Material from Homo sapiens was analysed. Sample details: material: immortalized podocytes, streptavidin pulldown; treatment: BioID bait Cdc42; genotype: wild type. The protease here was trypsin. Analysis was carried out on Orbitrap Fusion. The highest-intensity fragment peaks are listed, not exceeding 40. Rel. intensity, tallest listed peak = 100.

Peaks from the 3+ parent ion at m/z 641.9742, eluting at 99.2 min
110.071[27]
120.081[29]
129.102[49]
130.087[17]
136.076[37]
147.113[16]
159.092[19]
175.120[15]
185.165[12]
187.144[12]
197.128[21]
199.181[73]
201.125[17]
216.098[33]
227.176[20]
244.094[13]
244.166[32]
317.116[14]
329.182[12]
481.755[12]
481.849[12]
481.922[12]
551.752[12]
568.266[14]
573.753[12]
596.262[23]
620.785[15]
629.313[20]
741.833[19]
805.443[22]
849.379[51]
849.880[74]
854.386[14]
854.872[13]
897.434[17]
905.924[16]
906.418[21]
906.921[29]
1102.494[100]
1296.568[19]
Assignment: ILTNWGHPEYTC(cm)IYR [fairly high]
Precursor mass error: +1.2 ppm; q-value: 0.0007; Taxon: Homo sapiens; Measured neutral mass: 1922.901 Da
Identified fragments:
- immonium H, 110.071
- immonium Y, 136.076
- immonium W, 159.092
- y1, 175.120
- a2, 199.181
- int(TN), 216.098
- b2, 227.176
- int(LTN), 329.182
- y8++, 551.752
- y11++, 741.833
- y13++, 849.379
- y13++ isotope, 849.880
- y14++, 905.924
- y14++ isotope, 906.418
- y14++ 2nd isotope, 906.921
- y8, 1102.494
- y10, 1296.568